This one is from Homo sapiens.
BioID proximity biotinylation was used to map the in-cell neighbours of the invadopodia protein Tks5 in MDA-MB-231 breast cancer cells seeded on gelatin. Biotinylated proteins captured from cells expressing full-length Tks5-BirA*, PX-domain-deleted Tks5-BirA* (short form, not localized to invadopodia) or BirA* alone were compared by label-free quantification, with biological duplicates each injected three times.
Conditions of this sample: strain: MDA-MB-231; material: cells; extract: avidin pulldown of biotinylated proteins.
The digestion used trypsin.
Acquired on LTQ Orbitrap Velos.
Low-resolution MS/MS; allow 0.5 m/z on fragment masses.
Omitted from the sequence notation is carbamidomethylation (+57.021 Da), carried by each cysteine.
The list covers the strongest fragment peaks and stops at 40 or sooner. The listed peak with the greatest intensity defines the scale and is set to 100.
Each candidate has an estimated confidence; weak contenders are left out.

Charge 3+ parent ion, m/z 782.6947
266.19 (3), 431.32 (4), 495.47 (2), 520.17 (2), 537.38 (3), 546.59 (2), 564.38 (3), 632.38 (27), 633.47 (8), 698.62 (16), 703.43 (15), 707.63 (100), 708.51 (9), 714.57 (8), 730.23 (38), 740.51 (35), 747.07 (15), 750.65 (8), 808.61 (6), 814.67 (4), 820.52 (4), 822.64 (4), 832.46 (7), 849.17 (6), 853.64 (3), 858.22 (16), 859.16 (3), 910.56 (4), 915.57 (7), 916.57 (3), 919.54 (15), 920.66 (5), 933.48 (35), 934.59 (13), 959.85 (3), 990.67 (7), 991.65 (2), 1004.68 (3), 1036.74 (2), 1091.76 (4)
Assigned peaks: 632.38 = y6 | 703.43 = y7 +A | 832.46 = y8 +E | 919.54 = y9 +S | 990.67 = y10 +A | 546.59 = y11^2+ +T | 707.63 = y14^2+ +PPQ | 820.52 = b8 | 933.48 = b9 +L | 564.38 = b11^2+ +PP | 714.57 = b14^2+ +QTA | 822.64 = b16^2+ +SE | 858.22 = b17^2+ +A | 431.32 = y4-NH3 | 537.38 = y11-H2O^2+ | 698.62 = y14-H2O^2+ | 915.57 = b9-H2O | 633.47 = y6 M+1 | 920.66 = y9 M+1 | 934.59 = b9 M+1 | 991.65 = y10 M+1
First choice: GSKSEDSELPPQTASEAPSEGSR 0.90
Molecular formula: C94H152N28O42 | Error: +0.2 ppm | Backbone bonds with an ion: 9 of 22 | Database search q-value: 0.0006 | From protein: SH3 and PX domain-containing protein 2A (SH3PXD2A, Q5TCZ1) | Taxon: Homo sapiens | Order taken from the database: G1-E8, P18-R23